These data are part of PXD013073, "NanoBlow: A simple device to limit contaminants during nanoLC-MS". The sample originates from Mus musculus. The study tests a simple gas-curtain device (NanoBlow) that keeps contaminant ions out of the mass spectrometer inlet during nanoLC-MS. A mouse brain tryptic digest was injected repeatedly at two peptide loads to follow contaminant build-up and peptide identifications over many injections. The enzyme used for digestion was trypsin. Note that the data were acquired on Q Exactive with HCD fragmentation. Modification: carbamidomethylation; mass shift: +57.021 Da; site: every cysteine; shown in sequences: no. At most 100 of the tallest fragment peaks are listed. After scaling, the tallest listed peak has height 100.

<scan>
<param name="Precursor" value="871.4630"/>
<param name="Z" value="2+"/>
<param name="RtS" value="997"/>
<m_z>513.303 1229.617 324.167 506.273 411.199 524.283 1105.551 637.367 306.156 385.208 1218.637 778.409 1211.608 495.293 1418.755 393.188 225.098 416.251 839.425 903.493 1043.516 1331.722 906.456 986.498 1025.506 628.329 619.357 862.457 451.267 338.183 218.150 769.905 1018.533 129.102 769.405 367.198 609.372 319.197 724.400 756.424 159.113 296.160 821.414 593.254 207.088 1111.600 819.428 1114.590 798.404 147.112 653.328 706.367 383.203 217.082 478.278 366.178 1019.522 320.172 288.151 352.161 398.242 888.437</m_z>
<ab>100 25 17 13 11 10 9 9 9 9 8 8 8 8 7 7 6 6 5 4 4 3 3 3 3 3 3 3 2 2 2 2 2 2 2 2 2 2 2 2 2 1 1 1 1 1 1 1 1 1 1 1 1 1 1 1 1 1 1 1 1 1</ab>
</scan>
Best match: SVHSLISDFKDPPTAK
ID confidence: 0.99
Modifications: none
Matched intensity: 90%
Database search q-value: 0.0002
Source protein: Syntaxin-binding protein 1 (Stxbp1, O08599)
Taxon: Mus musculus
Matched peaks: y1+ at 147.112, y2+ at 218.150, y3+ at 319.197, y4+ at 416.251, y5+ at 513.303, y6+ at 628.329, y7+ at 756.424, y8+ at 903.493, y10+ at 1105.551, y11+ at 1218.637, y12+ at 1331.722, y13+ at 1418.755, y14++ at 778.409, b3+ at 324.167, b4+ at 411.199, b5+ at 524.283, b6+ at 637.367, b7+ at 724.400, b8+ at 839.425, b9+ at 986.498, b10+ at 1114.590, b11+ at 1229.617, b15++ at 798.404, y1-H2O+ at 129.102, y4-H2O+ at 398.242, y5-H2O+ at 495.293, y14-H2O++ at 769.405, y15-NH3++ at 819.428, b3-H2O+ at 306.156, b4-H2O+ at 393.188, b5-H2O+ at 506.273, b6-H2O+ at 619.357, b8-H2O+ at 821.414, b11-H2O+ at 1211.608, a2+ at 159.113, a4+ at 383.203, a6+ at 609.372, precursor-H2O++ at 862.457, int. HS-H2O at 207.088, int. HS at 225.098, int. PPT at 296.160, int. HSL-H2O at 320.172, int. HSL at 338.183, int. PPTA at 367.198, int. HSLI at 451.267, y14-H2O++ isotope at 769.905